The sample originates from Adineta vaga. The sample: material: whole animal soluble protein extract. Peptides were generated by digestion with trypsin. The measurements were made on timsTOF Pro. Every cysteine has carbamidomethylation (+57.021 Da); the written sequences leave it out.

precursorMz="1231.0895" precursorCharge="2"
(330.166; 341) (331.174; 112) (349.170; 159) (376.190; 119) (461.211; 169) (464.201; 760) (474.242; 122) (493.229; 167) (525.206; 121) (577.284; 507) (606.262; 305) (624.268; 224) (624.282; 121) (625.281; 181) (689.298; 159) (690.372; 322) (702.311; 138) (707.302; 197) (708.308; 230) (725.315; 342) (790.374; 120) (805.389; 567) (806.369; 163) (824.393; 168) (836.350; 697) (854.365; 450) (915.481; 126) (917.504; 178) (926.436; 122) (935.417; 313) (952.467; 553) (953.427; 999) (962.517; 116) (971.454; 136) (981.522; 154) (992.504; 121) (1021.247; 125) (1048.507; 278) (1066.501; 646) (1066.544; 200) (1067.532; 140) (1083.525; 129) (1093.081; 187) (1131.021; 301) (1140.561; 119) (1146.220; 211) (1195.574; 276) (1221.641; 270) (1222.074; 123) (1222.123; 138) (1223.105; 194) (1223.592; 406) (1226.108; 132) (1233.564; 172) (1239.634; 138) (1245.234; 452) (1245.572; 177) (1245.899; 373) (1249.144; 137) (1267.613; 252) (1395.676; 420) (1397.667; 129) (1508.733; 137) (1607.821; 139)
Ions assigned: 349.170 -> y3+ +SDK; 464.201 -> y4+ +D; 577.284 -> y5+ +L; 690.372 -> y6+ +L; 805.389 -> y7+ +D; 952.467 -> y8+ +F; 1267.613 -> y11+ +DSI; 1395.676 -> y12+ +Q; 1508.733 -> y13+ +I; 1607.821 -> y14+ +V; 1131.021 -> y19++; 330.166 -> b3+ +SIE; 461.211 -> b4+ +M; 624.268 -> b5+ +Y; 725.315 -> b6+ +T; 854.365 -> b7+ +E; 953.427 -> b8+ +V; 1066.501 -> b9+ +I; 606.262 -> b5-H2O+; 707.302 -> b6-H2O+; 836.350 -> b7-H2O+; 935.417 -> b8-H2O+; 1048.507 -> b9-H2O+; 1222.074 -> parent-H2O++; 376.190 -> internal IFD; 493.229 -> internal YTEV
Top candidate: SIEMYTEVIQDSIFDLLDSDK
Confidence: 99%
Precursor error: +1.1 ppm; Cleavages seen: 15 of 20; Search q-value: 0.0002; Cleavage: one end was not made by the enzyme; Order not shown by the fragments: S1-I2, D11-I13, S19-K21